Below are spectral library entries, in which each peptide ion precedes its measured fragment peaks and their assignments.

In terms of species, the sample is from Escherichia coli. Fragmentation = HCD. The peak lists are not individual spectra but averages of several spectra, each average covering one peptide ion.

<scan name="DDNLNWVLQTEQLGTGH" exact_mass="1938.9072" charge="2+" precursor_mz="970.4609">
<mzs>136.08 156.08 159.09 173.13 185.06 200.14 201.12 203.07 213.10 226.12 230.08 230.11 231.06 270.14 273.13 301.13 302.52 314.15 317.11 327.09 345.10 353.16 371.17 395.15 400.20 413.17 430.19 440.18 458.19 468.25 484.25 527.21 538.18 555.21 572.23 594.30 595.29 612.31 696.26 713.28 723.35 724.26 741.29 758.31 795.34 812.35 822.35 823.33 840.35 842.40 857.38 935.43 936.42 952.45 953.44 1048.51 1065.52 1083.54 1164.60 1182.61 1368.69 1411.66 1412.66 1482.73</mzs>
<intensities>15 50 12 16 12 14 12 10 41 15 11 10 30 8 13 20 12 18 12 12 89 13 81 10 16 11 22 12 39 13 55 11 10 29 17 14 31 17 11 14 9 13 31 40 14 16 15 17 34 57 10 11 9 20 48 10 14 100 12 56 20 12 15 13</intensities>
<label>"" "y1" "W immonium" "" "" "" "" "a2" "y2" "" "int(DN)" "int(QT)" "b2" "" "int(NW-CO)" "int(NW)" "" "y3" "a3" "b3-H2O" "b3" "y4-H2O" "y4" "" "int(NWV)" "" "a4" "b4-H2O" "b4" "" "y5" "" "" "b5-NH3" "b5" "y6-H2O" "y6-NH3" "y6" "" "" "y7-H2O" "" "b6-NH3" "b6" "" "" "" "" "b7-NH3" "y8" "b7" "" "" "b8-H2O" "b8-NH3" "" "y10-H2O" "y10" "y11-H2O" "y11" "y12" "" "" "y13"</label>
</scan>
ID confidence: 99%

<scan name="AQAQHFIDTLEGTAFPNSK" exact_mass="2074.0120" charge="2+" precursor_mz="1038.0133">
<mzs>110.07 120.08 129.10 147.11 175.12 183.08 200.10 212.10 216.13 234.15 257.14 271.14 285.14 288.17 299.14 302.81 317.15 331.16 337.16 348.19 399.20 410.20 427.23 428.21 445.24 460.24 484.23 508.26 513.25 536.26 544.31 574.30 592.31 655.33 663.35 683.33 697.84 796.41 821.42 838.92 839.42 911.44 950.46 994.48 1012.48 1029.01 1029.51 1063.54 1107.56 1125.57 1164.59 1232.59 1254.61 1279.62 1311.64 1392.70 1394.68 1412.68 1465.71 1483.72 1539.77 1602.80 1630.79 1676.83</mzs>
<intensities>11 9 8 5 7 4 19 13 5 18 3 11 5 5 11 4 3 4 5 7 4 4 8 13 100 5 4 13 4 19 11 4 21 9 7 24 3 14 12 6 7 12 7 5 7 4 7 4 5 7 7 4 10 11 4 12 6 4 7 8 11 5 14 7</intensities>
<label>"H immonium" "F immonium" "y1-H2O" "y1" "" "b2-NH3" "b2" "int(PN)" "y2-H2O" "y2" "int(HF-CO)" "b3" "int(HF)" "" "int(PNS)" "" "" "y3-NH3" "int(AQH)" "y3" "b4" "" "y4-H2O" "y4-NH3" "y4" "" "int(AQHF)" "a5" "int(HFID)" "b5" "" "y5-H2O" "y5" "a6" "y6" "b6" "b13-H2O^2" "b7" "y8" "y15^2" "y15^2 13C" "b8" "y9" "b9-H2O" "b9" "precursor-H2O^2" "precursor-NH3^2" "y10" "b10-H2O" "b10" "y11" "" "b11" "y12" "b12" "y13" "b13-H2O" "b13" "b14-H2O" "b14" "y14" "a15" "b15" "y15"</label>
</scan>
ID confidence: 99%

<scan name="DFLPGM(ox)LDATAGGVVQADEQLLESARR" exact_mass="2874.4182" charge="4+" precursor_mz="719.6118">
<mzs>199.11 211.14 212.10 215.14 217.08 217.14 226.12 227.10 229.12 229.16 230.11 235.11 242.08 244.13 245.11 260.09 263.10 286.12 323.17 326.17 326.21 331.12 337.22 342.18 344.18 365.22 376.19 399.21 428.21 440.25 462.23 514.23 537.30 551.31 554.77 583.33 609.33 638.35 644.34 680.40 689.33 698.37 708.37 733.41 757.90 828.76 835.94 836.44 852.48 862.45 864.46 886.32 899.98 908.48 926.50 950.50 986.02 999.39 1043.53 1072.58 1100.07 1101.60 1108.53 1210.50</mzs>
<intensities>11 17 18 33 9 11 17 28 9 100 24 83 30 23 20 15 75 16 12 9 13 9 9 9 44 11 13 12 23 14 8 22 8 17 12 23 12 14 21 10 14 10 29 11 46 24 22 26 18 15 83 14 39 8 19 26 23 12 27 18 11 9 33 21</intensities>
<label>"" "" "int(TAG-H2O)" "" "" "" "int(ATA-H2O)" "" "" "" "int(TAG)" "a2" "" "int(ATA)" "" "" "b2" "" "" "" "" "" "" "" "" "" "b3" "" "" "" "" "" "" "y9^2" "" "" "" "" "y11^2" "" "" "" "y12^2" "" "y13^2" "" "" "" "" "" "y16^2" "" "y17^2" "" "" "y18^2" "y19^2" "" "y20^2" "" "y21^2" "y9" "" ""</label>
</scan>
ID confidence: 99%

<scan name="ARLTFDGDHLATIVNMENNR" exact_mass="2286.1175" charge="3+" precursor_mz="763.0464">
<mzs>159.09 175.12 190.83 190.86 217.14 229.16 230.11 230.16 232.14 240.10 244.17 251.12 257.13 258.11 273.14 276.14 301.13 333.20 340.15 357.18 360.16 369.14 386.17 395.20 403.21 407.18 464.22 468.21 471.19 493.25 498.24 507.25 532.25 549.79 563.79 579.24 599.31 627.82 632.31 640.83 649.83 656.37 663.29 664.28 697.37 699.34 704.38 706.37 719.36 745.36 746.35 757.05 758.37 777.33 814.72 851.48 876.42 989.49 1013.49 1051.53 1090.54 1161.58 1274.66 1281.68</mzs>
<intensities>30 18 9 8 8 30 10 7 81 10 8 6 8 9 13 11 15 18 8 14 7 9 8 8 8 9 10 13 9 46 17 90 10 15 34 7 34 7 7 58 22 7 9 12 10 20 18 8 27 15 19 9 8 34 10 27 100 24 18 21 45 60 14 6</intensities>
<label>"" "y1" "" "" "" "" "" "" "" "" "" "" "" "" "" "" "" "" "" "" "" "" "" "" "y3" "" "" "" "" "" "b9-H2O^2" "b9^2" "y4" "" "b10^2" "" "b11^2" "" "" "b12-H2O^2" "b12^2" "" "y5" "" "b13-H2O^2" "" "b6" "b13^2" "" "" "" "precursor-H2O^3" "" "y6" "" "" "" "y8" "b9" "" "y9" "y10" "y11" ""</label>
</scan>
ID confidence: 99%

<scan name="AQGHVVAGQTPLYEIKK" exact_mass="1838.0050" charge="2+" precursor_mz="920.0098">
<mzs>129.10 147.11 167.09 195.09 203.12 242.19 275.21 294.16 366.19 388.29 394.18 465.26 493.25 503.25 517.34 564.33 593.33 663.36 680.40 791.96 820.47 848.44 890.54 902.49 911.00 911.50 931.48 949.49 991.59 1159.63 1176.67 1247.71 1346.78 1445.85 1451.74 1564.82</mzs>
<intensities>50 12 14 15 10 12 29 20 29 17 68 54 100 16 15 15 16 41 13 13 20 18 36 15 15 19 12 29 17 13 58 79 95 39 19 17</intensities>
<label>"y1-H2O" "y1" "int(GH-CO)" "int(GH)" "" "int(IK)" "y2" "int(GHV)" "a4" "y3" "b4" "a5" "b5" "int(PLYE)" "y4" "" "" "b7" "y5" "y14^2" "y15^2" "b9" "y7" "" "precursor-H2O^2" "precursor-NH3^2" "b10-H2O" "b10" "y8" "b12" "y10" "y11" "y12" "y13" "b14" "b15"</label>
</scan>
ID confidence: 99%